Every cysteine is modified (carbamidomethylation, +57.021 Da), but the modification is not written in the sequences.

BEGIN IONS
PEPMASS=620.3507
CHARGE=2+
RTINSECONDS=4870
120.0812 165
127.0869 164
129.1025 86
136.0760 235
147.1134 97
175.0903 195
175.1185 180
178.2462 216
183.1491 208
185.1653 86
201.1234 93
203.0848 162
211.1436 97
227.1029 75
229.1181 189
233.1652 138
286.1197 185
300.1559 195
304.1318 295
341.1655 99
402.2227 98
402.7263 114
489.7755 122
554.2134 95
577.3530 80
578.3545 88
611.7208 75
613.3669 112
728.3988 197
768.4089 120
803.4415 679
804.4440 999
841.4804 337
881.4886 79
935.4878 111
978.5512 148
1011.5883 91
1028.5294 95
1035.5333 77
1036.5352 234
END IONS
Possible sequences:
1. LDAVIDIEVPR [very strong, 99%]
Modifications: none; Theoretical neutral mass: 1238.6871 Da; Bond coverage: 6 of 10; Stretches of unproven order: L1-D2, I7-P10
Fragment ions: y1 175.1185, y5 613.3669, y6 728.3988, y7 841.4804, y9 1011.5883, b2 229.1181, b3 300.1559, a2 201.1234

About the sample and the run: The sample was taken from Moorella thermoacetica ATCC 39073. Sample details: strain: ATCC 39073. Protein cleavage by trypsin. Fragmentation: HCD; instrument: Orbitrap Fusion Lumos.